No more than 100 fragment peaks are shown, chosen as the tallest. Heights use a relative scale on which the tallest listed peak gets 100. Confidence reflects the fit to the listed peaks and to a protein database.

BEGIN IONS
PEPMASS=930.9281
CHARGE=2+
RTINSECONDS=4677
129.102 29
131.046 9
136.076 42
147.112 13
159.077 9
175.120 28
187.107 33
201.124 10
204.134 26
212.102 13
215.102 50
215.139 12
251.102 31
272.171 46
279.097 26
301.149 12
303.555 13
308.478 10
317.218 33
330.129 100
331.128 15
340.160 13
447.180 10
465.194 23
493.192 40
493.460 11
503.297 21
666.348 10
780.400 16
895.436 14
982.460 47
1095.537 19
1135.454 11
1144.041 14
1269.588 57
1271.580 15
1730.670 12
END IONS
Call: DVDYVC[+71.0371]ISDNYWLGK (prob. 0.99)
Mods: propionamide on C6
Elemental formula: C84H121N19O27S
Error: +0.9 ppm
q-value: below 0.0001
From protein: Cytosolic non-specific dipeptidase (CNDP2, Q3ZC84)
Protein positions: 187-201
Measured neutral mass: 1859.842 Da
Fragment annotation: y1-H2O at 129.102, immonium Y at 136.076, y1 at 147.112, a2 at 187.107, int IS at 201.124, y2 at 204.134, b2 at 215.102, int DY-CO at 251.102, int DY at 279.097, y3 at 317.218, b3 at 330.129, a4 at 465.194, b4 at 493.192, y4 at 503.297, y6 at 780.400, y7 at 895.436, y8 at 982.460, y9 at 1095.537, y10 at 1269.588

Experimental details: The sample was prepared from Bos taurus. The sample: strain: German Holstein; material: kidney cortex and medulla; medium: total mixed ration, 15% crude protein. Digestion of the proteins employed trypsin. Measurements were performed with Q Exactive HF as the instrument.